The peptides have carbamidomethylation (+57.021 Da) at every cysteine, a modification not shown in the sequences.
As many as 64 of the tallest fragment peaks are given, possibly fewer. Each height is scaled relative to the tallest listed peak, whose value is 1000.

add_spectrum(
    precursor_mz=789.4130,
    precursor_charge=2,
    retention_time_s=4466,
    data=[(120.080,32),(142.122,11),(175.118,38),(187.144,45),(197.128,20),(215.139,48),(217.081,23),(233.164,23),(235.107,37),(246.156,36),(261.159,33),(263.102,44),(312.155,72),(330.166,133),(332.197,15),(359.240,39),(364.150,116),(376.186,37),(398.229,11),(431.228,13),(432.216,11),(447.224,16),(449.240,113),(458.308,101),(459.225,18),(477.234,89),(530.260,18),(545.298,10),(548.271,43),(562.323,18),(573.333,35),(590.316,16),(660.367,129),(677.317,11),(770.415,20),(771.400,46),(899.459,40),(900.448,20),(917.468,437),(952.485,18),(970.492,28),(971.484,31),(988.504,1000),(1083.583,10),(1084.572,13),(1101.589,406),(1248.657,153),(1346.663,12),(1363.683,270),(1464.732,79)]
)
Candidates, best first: {"ITDFLAEQSDVIAR": "99%"}
Elemental formula: C69H112N18O24
Precursor error: +1.1 ppm
Share of listed intensity explained: 96%
Species: Staphylococcus aureus
Order taken from the database: E7-Q8
Peak identities: 120.080 [imm(F)]; 175.118 [y1+]; 187.144 [a2+]; 197.128 [b2-H2O+]; 215.139 [b2+]; 217.081 [int(TD)]; 233.164 [int(FL-CO)]; 235.107 [int(DF-CO)]; 246.156 [y2+]; 261.159 [int(FL)]; 263.102 [int(DF)]; 312.155 [b3-H2O+]; 330.166 [b3+]; 332.197 [int(FLA)]; 359.240 [y3+]; 364.150 [int(TDF)]; 376.186 [int(DFL)]; 447.224 [int(DFLA)]; 449.240 [a4+]; 458.308 [y4+]; 459.225 [b4-H2O+]; 477.234 [b4+]; 562.323 [a5+]; 573.333 [y5+]; 590.316 [b5+]; 660.367 [y6+]; 770.415 [y7-H2O+]; 771.400 [y7-NH3+]; 899.459 [y8-H2O+]; 900.448 [b8-H2O+]; 917.468 [y8+]; 970.492 [y9-H2O+]; 971.484 [y9-NH3+]; 988.504 [y9+]; 1083.583 [y10-H2O+]; 1084.572 [y10-NH3+]; 1101.589 [y10+]; 1248.657 [y11+]; 1346.663 [y12-NH3+]; 1363.683 [y12+]; 1464.732 [y13+]

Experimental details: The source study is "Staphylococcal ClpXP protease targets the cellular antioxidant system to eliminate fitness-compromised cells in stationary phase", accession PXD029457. Source species: Staphylococcus aureus. The protein sample was treated with trypsin for digestion. The data come from Orbitrap Fusion Lumos.